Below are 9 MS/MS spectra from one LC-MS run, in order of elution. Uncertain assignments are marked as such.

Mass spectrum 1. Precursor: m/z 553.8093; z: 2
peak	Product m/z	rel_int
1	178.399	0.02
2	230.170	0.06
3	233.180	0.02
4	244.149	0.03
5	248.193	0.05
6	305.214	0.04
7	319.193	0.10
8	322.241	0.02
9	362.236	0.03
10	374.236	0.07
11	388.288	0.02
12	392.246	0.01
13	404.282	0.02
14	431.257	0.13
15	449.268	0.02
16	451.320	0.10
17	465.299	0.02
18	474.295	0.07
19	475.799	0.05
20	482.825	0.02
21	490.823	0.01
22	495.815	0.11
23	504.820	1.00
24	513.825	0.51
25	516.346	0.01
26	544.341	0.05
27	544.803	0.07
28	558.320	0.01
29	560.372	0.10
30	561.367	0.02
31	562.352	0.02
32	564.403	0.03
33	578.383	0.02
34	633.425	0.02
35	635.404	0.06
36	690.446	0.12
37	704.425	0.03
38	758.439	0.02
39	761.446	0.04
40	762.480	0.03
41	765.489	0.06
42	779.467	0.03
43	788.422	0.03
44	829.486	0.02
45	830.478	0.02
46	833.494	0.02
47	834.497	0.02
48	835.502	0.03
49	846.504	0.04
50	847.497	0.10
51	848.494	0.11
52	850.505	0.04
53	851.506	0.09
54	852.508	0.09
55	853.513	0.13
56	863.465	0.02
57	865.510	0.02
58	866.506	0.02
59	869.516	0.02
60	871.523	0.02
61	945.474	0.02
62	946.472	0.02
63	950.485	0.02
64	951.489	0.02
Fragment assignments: no ion series assigned
Sequences that fit: no confident match

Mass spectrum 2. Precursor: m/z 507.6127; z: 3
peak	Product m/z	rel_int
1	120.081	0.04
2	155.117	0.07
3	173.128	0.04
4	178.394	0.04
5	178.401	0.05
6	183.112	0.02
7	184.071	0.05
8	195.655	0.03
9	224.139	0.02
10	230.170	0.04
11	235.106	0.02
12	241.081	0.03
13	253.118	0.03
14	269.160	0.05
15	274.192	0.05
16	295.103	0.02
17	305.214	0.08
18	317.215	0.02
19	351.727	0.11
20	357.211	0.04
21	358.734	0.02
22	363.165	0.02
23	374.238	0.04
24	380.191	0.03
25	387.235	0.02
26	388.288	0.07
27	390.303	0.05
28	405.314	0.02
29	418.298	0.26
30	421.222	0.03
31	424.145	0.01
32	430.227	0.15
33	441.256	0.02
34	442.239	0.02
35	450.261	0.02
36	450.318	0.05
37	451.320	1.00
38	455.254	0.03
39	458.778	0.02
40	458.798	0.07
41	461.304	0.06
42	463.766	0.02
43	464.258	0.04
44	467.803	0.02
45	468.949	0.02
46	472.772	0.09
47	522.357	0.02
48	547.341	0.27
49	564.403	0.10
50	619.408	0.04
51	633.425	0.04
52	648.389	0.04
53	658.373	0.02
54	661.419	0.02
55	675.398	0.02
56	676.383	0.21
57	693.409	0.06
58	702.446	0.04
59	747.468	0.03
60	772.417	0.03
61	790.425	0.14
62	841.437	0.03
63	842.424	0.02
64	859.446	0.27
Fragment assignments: no ion series assigned
Sequences that fit: not identified

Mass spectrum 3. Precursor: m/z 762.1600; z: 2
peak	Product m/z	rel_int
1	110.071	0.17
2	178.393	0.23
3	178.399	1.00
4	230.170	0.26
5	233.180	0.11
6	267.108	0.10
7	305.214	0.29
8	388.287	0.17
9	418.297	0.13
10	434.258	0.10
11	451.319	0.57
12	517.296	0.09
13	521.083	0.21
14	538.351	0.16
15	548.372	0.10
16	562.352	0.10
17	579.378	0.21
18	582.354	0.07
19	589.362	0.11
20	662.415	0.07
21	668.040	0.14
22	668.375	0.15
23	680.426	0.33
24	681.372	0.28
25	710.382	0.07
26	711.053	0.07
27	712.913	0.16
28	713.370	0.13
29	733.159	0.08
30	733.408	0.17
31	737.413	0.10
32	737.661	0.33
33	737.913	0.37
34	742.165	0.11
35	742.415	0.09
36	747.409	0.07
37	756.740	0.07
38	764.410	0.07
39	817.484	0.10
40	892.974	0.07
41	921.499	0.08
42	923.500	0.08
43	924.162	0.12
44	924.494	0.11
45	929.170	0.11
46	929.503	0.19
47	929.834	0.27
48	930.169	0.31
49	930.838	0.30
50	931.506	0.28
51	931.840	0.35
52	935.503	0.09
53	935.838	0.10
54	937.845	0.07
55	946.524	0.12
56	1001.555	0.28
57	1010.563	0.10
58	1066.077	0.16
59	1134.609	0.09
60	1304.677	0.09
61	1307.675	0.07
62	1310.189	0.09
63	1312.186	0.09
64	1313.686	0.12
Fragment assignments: no ion series assigned
Sequences that fit: no peptide assigned

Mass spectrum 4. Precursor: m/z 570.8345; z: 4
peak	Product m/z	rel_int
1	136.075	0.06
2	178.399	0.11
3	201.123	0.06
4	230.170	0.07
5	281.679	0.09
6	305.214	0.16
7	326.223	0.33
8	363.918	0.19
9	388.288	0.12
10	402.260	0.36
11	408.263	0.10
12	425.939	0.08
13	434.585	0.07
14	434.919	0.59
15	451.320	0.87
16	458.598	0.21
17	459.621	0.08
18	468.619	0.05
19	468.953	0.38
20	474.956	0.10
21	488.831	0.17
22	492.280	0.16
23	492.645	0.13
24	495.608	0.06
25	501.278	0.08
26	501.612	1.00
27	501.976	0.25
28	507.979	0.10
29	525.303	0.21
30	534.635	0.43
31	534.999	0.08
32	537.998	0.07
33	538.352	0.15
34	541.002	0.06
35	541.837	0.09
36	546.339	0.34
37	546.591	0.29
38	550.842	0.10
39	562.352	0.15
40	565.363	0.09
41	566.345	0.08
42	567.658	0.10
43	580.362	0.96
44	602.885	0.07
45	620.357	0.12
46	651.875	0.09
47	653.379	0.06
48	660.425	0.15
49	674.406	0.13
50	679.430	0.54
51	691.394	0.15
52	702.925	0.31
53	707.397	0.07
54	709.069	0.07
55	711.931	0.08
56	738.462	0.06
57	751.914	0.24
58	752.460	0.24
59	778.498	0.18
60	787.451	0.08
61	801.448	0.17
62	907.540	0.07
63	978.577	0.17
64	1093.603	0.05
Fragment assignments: no ion series assigned
Sequences that fit: no peptide assigned

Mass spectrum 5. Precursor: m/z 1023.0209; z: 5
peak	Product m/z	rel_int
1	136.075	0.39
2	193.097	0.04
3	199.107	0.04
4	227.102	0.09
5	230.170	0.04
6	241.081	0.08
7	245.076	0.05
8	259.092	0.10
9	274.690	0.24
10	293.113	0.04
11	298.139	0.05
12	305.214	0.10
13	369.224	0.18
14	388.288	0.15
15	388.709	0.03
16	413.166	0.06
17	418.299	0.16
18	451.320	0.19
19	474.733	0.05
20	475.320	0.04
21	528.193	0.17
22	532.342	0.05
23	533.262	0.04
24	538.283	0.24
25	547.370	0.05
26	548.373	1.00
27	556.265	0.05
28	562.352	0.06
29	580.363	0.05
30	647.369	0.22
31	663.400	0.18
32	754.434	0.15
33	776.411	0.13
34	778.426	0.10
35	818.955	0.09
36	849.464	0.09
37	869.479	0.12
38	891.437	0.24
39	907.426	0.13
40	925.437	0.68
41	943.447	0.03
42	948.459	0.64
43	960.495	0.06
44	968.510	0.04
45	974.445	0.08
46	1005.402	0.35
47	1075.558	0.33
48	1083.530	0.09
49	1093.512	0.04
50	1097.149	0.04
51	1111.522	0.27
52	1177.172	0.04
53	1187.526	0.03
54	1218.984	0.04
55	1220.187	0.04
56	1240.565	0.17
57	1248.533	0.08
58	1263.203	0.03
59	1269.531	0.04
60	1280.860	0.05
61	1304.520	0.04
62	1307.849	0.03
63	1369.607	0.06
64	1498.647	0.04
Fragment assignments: no ion series assigned
Sequences that fit: no reliable match

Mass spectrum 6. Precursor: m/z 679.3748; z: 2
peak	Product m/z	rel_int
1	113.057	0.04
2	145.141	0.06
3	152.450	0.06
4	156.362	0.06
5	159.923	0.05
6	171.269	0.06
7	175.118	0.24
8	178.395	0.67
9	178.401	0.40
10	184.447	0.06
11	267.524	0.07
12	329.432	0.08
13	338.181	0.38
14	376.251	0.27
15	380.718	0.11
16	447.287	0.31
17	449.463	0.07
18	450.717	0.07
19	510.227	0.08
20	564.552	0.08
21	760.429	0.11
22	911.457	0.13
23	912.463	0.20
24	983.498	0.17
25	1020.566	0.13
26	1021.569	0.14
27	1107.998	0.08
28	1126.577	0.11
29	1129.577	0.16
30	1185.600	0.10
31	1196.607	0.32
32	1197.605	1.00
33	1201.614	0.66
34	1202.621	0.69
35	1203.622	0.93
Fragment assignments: y1 = 175.118 | y2 = 338.181 | b1 = 376.251 | b2 = 447.287 | b5-H2O = 760.429 | y7 = 911.457 | b7 = 1020.566 | b7 13C = 1021.569
Sequences that fit:
#1 (tmtpro)-AAPFSLEYR 75%
#2 none of these 25%

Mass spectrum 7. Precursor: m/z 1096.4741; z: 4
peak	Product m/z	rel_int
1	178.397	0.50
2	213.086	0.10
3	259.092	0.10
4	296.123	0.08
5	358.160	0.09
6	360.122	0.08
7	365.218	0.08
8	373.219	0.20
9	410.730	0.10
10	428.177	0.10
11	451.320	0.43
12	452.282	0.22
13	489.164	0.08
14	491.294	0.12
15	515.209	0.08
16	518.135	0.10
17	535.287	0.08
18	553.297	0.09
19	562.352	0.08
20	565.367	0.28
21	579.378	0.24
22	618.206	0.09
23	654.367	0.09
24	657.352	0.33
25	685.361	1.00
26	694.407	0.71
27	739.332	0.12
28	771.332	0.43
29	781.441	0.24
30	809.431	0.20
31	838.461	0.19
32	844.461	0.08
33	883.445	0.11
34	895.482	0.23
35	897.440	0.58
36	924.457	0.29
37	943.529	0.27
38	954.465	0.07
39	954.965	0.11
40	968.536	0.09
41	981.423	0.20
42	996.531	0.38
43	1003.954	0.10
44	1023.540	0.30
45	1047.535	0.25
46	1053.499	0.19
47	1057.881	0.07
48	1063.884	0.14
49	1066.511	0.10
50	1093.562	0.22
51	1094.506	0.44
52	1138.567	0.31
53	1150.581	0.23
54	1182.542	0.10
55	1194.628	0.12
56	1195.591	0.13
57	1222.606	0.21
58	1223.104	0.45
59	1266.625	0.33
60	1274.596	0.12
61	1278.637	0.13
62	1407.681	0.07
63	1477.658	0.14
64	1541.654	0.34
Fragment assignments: no ion series assigned
Sequences that fit: unassigned

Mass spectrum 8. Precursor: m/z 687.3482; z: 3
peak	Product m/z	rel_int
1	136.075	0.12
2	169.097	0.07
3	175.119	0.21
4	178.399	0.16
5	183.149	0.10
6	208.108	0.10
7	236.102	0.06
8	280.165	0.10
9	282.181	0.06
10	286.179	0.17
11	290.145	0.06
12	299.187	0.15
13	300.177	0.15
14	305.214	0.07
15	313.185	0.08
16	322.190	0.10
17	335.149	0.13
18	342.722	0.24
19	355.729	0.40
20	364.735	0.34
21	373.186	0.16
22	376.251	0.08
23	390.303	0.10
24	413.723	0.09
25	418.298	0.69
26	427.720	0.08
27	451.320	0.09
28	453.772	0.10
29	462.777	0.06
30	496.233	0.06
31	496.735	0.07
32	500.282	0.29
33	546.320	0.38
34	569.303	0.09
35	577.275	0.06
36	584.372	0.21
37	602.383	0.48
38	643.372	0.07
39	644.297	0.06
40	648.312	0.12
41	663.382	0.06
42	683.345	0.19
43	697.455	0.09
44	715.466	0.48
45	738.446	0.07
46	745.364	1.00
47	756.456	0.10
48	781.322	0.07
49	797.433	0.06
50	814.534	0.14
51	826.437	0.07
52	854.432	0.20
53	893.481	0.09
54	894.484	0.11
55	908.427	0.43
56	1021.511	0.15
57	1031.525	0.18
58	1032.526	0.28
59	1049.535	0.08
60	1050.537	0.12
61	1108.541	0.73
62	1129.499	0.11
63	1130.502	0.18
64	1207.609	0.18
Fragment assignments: no ion series assigned
Sequences that fit: no peptide assigned

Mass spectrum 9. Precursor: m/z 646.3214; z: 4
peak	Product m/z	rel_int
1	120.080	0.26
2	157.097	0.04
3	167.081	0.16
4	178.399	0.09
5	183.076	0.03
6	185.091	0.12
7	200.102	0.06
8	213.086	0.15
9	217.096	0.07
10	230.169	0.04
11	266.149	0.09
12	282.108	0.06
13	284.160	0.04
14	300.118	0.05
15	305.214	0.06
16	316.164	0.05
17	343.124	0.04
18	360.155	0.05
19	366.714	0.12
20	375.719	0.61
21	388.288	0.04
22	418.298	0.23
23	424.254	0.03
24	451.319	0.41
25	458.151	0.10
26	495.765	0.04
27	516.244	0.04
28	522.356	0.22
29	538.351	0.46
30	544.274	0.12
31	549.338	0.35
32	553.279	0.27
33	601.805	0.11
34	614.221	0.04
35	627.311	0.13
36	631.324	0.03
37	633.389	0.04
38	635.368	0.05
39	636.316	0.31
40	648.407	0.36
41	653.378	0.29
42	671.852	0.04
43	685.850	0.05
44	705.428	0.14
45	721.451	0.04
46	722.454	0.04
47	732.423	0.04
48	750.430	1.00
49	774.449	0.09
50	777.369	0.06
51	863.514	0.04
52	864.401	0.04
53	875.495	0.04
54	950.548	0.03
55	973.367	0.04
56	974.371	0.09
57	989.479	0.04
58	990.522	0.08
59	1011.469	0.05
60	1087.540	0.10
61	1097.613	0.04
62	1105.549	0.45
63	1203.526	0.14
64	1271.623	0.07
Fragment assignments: no ion series assigned
Sequences that fit: unassigned

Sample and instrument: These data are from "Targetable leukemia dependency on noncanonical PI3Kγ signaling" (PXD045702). Taxon: Homo sapiens. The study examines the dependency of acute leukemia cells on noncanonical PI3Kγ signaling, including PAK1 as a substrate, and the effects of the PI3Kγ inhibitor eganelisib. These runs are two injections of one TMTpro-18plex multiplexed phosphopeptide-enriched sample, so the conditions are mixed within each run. Conditions of this sample: extract: phosphopeptide enrichment (Fe-NTA). Peptides were generated by digestion with trypsin. Fragmentation: HCD; instrument: Orbitrap Fusion Lumos.